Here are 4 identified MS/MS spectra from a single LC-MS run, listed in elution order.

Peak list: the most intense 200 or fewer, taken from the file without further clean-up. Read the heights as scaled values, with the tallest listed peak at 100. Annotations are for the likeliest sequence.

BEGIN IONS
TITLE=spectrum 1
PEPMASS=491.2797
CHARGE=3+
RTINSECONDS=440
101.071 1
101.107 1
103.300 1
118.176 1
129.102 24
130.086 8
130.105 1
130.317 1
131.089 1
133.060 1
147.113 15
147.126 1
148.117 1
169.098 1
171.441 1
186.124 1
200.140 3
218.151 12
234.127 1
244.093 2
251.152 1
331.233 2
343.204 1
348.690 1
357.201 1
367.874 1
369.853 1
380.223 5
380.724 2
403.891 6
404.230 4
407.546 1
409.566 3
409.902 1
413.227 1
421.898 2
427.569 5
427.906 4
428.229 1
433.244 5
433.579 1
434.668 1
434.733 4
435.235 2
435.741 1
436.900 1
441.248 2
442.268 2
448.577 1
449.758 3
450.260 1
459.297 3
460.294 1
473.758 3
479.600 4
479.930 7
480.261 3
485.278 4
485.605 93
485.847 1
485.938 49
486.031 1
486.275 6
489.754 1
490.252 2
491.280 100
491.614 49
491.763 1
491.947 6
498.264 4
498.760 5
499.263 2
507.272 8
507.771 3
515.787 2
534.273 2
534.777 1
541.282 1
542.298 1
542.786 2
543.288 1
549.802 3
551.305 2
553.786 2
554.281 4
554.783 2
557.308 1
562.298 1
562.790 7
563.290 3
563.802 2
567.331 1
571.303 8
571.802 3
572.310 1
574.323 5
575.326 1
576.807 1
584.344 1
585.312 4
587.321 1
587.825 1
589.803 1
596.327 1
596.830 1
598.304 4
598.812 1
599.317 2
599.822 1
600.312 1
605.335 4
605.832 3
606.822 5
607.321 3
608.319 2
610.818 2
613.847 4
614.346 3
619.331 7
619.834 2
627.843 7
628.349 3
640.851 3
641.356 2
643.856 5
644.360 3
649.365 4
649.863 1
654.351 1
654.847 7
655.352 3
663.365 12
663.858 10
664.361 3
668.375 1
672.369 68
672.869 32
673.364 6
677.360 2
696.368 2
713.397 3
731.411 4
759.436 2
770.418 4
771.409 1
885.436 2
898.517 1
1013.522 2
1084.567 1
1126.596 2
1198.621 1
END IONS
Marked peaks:
  147.113 y1
  218.151 y2
  331.233 y3
  459.297 y4
  574.323 y5
  759.436 y7
  380.223 y7(2+)
  587.321 y10(2+)
  643.856 y11(2+)
  672.369 y12(2+)
  186.124 b2
  584.344 b5
  713.397 b6
  357.201 b6(2+)
  770.418 b7
  898.517 b8
  449.758 b8(2+)
  1013.522 b9
  507.272 b9(2+)
  571.303 b10(2+)
  627.843 b11(2+)
  663.365 b12(2+)
  129.102 y1-H2O
  130.086 y1-NH3
  200.140 y2-H2O
  442.268 y4-NH3
  343.204 y6-NH3(2+)
  663.858 y12-NH3(2+)
  169.098 b2-NH3
  567.331 b5-NH3
  696.368 b6-NH3
  348.690 b6-NH3(2+)
  441.248 b8-NH3(2+)
  498.264 b9-H2O(2+)
  498.760 b9-NH3(2+)
  562.298 b10-H2O(2+)
  562.790 b10-NH3(2+)
  619.331 b11-NH3(2+)
  654.351 b12-H2O(2+)
  654.847 b12-NH3(2+)
  101.107 a1
  485.278 parent-H2O(3+)
  485.605 parent-NH3(3+)
  491.280 parent(3+)
  244.093 int(DQ)
  101.071 imm(Q)
  130.105 y1-H2O isotope
  131.089 y1-NH3 isotope
  148.117 y1 isotope
  380.724 y7(2+) isotope
  450.260 b8(2+) isotope
  485.938 parent-NH3(3+) isotope
  486.275 parent-NH3(3+) 2nd isotope
  491.614 parent(3+) isotope
  491.947 parent(3+) 2nd isotope
  499.263 b9-NH3(2+) isotope
  507.771 b9(2+) isotope
  563.290 b10-NH3(2+) isotope
  571.802 b10(2+) isotope
  575.326 y5 isotope
  587.825 y10(2+) isotope
  619.834 b11-NH3(2+) isotope
  628.349 b11(2+) isotope
  644.360 y11(2+) isotope
  655.352 b12-NH3(2+) isotope
  664.361 y12-NH3(2+) isotope
  672.869 y12(2+) isotope
Proposed sequence: KGLREEGKDQIAK
Reliability: secure
Formula: C62H110N20O21
Monoisotopic mass: 1470.8154 Da
Mass error: +1.2 ppm
Matched intensity: 78%
Bonds covered: 11 of 12
From protein: Tetrahydromethanopterin S-methyltransferase subunit H (mtrH, Q6LWY7)
Order not fixed by the main ion series: R4-E5

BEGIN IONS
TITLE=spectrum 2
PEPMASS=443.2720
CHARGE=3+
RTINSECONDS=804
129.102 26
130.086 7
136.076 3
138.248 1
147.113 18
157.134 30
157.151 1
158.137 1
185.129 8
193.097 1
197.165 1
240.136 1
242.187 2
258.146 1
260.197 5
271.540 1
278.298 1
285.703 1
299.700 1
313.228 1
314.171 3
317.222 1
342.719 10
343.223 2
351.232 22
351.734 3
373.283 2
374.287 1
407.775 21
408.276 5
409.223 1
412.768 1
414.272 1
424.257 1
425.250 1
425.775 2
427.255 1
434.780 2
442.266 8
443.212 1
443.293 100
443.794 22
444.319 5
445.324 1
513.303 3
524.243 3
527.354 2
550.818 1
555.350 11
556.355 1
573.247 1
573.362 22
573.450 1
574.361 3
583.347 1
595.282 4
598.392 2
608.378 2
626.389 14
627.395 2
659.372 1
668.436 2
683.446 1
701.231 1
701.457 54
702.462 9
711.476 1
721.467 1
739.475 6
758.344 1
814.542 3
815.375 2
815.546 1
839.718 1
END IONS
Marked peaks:
  147.113 y1
  260.197 y2
  317.222 y3
  659.372 y6
  550.818 y10(2+)
  598.392 b5
  299.700 b5(2+)
  129.102 y1-H2O
  130.086 y1-NH3
  242.187 y2-H2O
Proposed sequence: KVKEIANEVGLK
Reliability: probable
Formula: C59H106N16O18
Monoisotopic mass: 1326.7871 Da
Mass error: +5.3 ppm
Matched intensity: 13%
Bonds covered: 6 of 11
From protein: Phosphoenolpyruvate synthase (ppsA, Q6LY97)
Order not fixed by the main ion series: K1-V2, K3-I5, N7-V9
Probably mixed in: KALEIIAK (2+), giving b4 442.266, y4 444.319, b5 555.350, y5 573.362, b6 668.436, b7 739.475

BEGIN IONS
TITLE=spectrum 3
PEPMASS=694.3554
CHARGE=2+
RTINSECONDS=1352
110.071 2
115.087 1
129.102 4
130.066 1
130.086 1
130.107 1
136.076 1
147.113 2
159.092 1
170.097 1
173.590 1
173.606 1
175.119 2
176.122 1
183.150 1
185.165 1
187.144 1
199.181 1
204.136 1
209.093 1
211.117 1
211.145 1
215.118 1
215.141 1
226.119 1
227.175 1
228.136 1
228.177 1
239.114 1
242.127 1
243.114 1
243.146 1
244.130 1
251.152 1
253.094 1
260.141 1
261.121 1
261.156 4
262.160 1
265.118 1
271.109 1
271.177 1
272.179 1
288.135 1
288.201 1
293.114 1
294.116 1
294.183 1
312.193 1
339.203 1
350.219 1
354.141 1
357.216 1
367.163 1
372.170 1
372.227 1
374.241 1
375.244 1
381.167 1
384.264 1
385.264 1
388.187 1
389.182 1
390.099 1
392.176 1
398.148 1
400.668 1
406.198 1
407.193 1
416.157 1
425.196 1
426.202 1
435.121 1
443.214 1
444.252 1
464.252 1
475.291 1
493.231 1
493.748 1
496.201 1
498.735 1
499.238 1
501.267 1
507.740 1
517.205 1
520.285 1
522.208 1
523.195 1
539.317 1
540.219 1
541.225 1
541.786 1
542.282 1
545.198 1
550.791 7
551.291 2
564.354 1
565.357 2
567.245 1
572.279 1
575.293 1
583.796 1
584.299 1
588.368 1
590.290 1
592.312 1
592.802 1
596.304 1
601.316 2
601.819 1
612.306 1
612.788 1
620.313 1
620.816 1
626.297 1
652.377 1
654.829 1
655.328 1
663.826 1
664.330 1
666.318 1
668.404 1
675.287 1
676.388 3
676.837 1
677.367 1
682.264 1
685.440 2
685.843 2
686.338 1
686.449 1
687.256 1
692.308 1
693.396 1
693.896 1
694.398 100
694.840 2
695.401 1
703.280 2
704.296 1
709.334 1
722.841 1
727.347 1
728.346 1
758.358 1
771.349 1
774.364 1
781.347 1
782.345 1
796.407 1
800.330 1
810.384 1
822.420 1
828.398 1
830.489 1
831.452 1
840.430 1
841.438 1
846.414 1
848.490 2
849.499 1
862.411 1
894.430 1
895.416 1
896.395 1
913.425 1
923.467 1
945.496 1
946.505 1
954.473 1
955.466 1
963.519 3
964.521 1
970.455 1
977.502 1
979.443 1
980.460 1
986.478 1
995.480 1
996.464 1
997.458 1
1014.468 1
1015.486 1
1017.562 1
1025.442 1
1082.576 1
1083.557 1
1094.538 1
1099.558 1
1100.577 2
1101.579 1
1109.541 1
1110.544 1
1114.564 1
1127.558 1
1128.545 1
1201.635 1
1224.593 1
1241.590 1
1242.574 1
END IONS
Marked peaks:
  147.113 y1
  261.156 y2
  374.241 y3
  475.291 y4
  588.368 y5
  848.490 y7
  963.519 y8
  1100.577 y9
  550.791 y9(2+)
  1201.635 y10
  601.316 y10(2+)
  288.135 b2
  425.196 b3
  540.219 b4
  703.280 b5
  800.330 b6
  400.668 b6(2+)
  913.425 b7
  1014.468 b8
  507.740 b8(2+)
  1127.558 b9
  1241.590 b10
  129.102 y1-H2O
  130.086 y1-NH3
  243.146 y2-H2O
  244.130 y2-NH3
  357.216 y3-NH3
  668.404 y6-NH3
  830.489 y7-H2O
  831.452 y7-NH3
  945.496 y8-H2O
  1082.576 y9-H2O
  1083.557 y9-NH3
  541.786 y9-H2O(2+)
  542.282 y9-NH3(2+)
  592.312 y10-H2O(2+)
  592.802 y10-NH3(2+)
  522.208 b4-H2O
  895.416 b7-H2O
  996.464 b8-H2O
  498.735 b8-H2O(2+)
  1109.541 b9-H2O
  612.306 b10-H2O(2+)
  612.788 b10-NH3(2+)
  260.141 a2
  675.287 a5
  986.478 a8
  1099.558 a9
  685.843 parent-NH3(2+)
  183.150 int(PL-CO)
  187.144 int(LT-CO)
  211.145 int(PL)
  215.141 int(LT)
  228.136 int(IN)
  239.114 int(TH)
  253.094 int(HD)
  294.183 int(PLT-H2O)
  312.193 int(PLT)
  354.141 int(THD)
  416.157 int(HDY)
  517.205 int(THDY)
  539.317 int(PLTIN)
  110.071 imm(H)
  136.076 imm(Y)
  159.092 imm(W)
  130.107 y1-H2O isotope
  262.160 y2 isotope
  375.244 y3 isotope
  426.202 b3 isotope
  499.238 b8-H2O(2+) isotope
  541.225 b4 isotope
  551.291 y9(2+) isotope
  601.819 y10(2+) isotope
  849.499 y7 isotope
  946.505 y8-H2O isotope
  964.521 y8 isotope
  1101.579 y9 isotope
  1110.544 b9-H2O isotope
Proposed sequence: WTHDYPLTINK
Reliability: secure
Formula: C65H94N16O18
Monoisotopic mass: 1386.6932 Da
Mass error: +2.2 ppm
Matched intensity: 30%
Bonds covered: 10 of 10
From protein: ClpP class serine protease (MMP0023, Q6M194)
Order not fixed by the main ion series: none

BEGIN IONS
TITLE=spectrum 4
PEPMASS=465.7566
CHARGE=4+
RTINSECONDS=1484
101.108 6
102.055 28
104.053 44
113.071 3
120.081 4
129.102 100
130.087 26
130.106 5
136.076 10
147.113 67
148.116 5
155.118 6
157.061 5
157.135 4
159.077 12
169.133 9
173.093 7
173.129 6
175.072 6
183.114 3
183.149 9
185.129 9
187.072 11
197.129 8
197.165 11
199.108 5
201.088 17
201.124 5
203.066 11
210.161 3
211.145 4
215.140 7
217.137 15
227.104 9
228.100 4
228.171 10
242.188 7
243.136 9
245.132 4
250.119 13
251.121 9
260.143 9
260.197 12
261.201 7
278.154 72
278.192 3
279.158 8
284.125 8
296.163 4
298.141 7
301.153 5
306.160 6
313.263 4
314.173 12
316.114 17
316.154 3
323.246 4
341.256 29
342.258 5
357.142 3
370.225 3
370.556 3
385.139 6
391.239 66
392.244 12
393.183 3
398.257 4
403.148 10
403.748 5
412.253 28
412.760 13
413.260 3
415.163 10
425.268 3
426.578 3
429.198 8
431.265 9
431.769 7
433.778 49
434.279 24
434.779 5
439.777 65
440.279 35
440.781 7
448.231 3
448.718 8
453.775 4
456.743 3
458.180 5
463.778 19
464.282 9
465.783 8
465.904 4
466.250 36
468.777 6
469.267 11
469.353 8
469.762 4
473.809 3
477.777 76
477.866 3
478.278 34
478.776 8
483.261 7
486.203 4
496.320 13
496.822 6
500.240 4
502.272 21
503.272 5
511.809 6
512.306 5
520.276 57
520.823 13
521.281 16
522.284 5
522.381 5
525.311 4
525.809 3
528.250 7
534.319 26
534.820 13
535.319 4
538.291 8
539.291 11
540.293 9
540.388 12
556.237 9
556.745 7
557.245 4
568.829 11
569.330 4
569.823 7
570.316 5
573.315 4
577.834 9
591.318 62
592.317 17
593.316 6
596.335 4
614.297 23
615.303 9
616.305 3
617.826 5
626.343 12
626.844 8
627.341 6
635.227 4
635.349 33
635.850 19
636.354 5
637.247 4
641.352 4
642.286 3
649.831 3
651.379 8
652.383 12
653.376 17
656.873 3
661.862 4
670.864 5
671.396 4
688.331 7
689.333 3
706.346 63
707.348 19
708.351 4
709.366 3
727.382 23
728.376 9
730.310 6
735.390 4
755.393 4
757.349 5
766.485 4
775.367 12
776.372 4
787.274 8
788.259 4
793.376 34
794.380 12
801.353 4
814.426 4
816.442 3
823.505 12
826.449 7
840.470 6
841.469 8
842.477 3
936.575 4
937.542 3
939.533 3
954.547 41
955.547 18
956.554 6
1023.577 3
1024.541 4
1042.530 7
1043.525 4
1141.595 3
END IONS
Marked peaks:
  147.113 y1
  278.154 y2
  391.239 y3
  520.276 y4
  591.318 y5
  296.163 y5(2+)
  706.346 y6
  793.376 y7
  228.171 b2
  341.256 b3
  469.353 b4
  540.388 b5
  766.485 b7
  823.505 b8
  412.253 b8(2+)
  954.547 b9
  477.777 b9(2+)
  534.319 b10(2+)
  577.834 b11(2+)
  635.349 b12(2+)
  670.864 b13(2+)
  735.390 b14(2+)
  129.102 y1-H2O
  130.087 y1-NH3
  260.143 y2-H2O
  502.272 y4-H2O
  688.331 y6-H2O
  775.367 y7-H2O
  210.161 b2-H2O
  211.145 b2-NH3
  323.246 b3-H2O
  522.381 b5-H2O
  403.748 b8-NH3(2+)
  469.267 b9-NH3(2+)
  525.311 b10-H2O(2+)
  568.829 b11-H2O(2+)
  626.343 b12-H2O(2+)
  661.862 b13-H2O(2+)
  101.108 a1
  313.263 a3
  159.077 int(EG-CO)
  173.093 int(AE-CO)
  173.129 int(LS-CO)
  175.072 int(SD-CO)
  183.114 int(LS-H2O)
  187.072 int(EG)
  199.108 int(PE-CO)
  201.088 int(AE)
  201.124 int(LS)
  203.066 int(SD)
  215.140 int(EI-CO)
  217.137 int(ML-CO)
  227.104 int(PE)
  242.188 int(IK)
  243.136 int(EI)
  245.132 int(ML)
  284.125 int(PEG)
  298.141 int(APE)
  314.173 int(AEI)
  316.114 int(DAE)
  403.148 int(SDAE)
  415.163 int(PEGM)
  429.198 int(DAEI)
  528.250 int(PEGML)
  102.055 imm(E)
  104.053 imm(M)
  130.106 y1-H2O isotope
  148.116 y1 isotope
  279.158 y2 isotope
  342.258 b3 isotope
  392.244 y3 isotope
  478.278 b9(2+) isotope
  478.776 b9(2+) 2nd isotope
  503.272 y4-H2O isotope
  521.281 y4 isotope
  522.284 y4 2nd isotope
  525.809 b10-H2O(2+) isotope
  534.820 b10(2+) isotope
  535.319 b10(2+) 2nd isotope
  569.330 b11-H2O(2+) isotope
  592.317 y5 isotope
  593.316 y5 2nd isotope
  626.844 b12-H2O(2+) isotope
  627.341 b12-H2O(2+) 2nd isotope
  635.850 b12(2+) isotope
  636.354 b12(2+) 2nd isotope
  689.333 y6-H2O isotope
  707.348 y6 isotope
  708.351 y6 2nd isotope
  776.372 y7-H2O isotope
  794.380 y7 isotope
  955.547 b9 isotope
  956.554 b9 2nd isotope
Proposed sequence: KVIKAPEGMLSDAEIMK
Reliability: secure
Formula: C81H142N20O25S2
Monoisotopic mass: 1858.9896 Da
Mass error: +4.1 ppm
Matched intensity: 64%
Bonds covered: 14 of 16
From protein: Tungsten-containing formylmethanofuran dehydrogenase 2 subunit B (fwdB, Q6LWL8)
Order not fixed by the main ion series: K1-V2, P6-E7

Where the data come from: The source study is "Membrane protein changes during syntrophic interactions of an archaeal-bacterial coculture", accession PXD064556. Species in the dataset: Nitratidesulfovibrio vulgaris str. Hildenborough and Methanococcus maripaludis S2. Recorded for this sample: treatment: monoculture; material: whole cells; medium: CCMA medium, anaerobic, 37 °C; time: stationary phase. The digest was prepared with trypsin. Spectra from Orbitrap Exploris 480, fragmentation method HCD.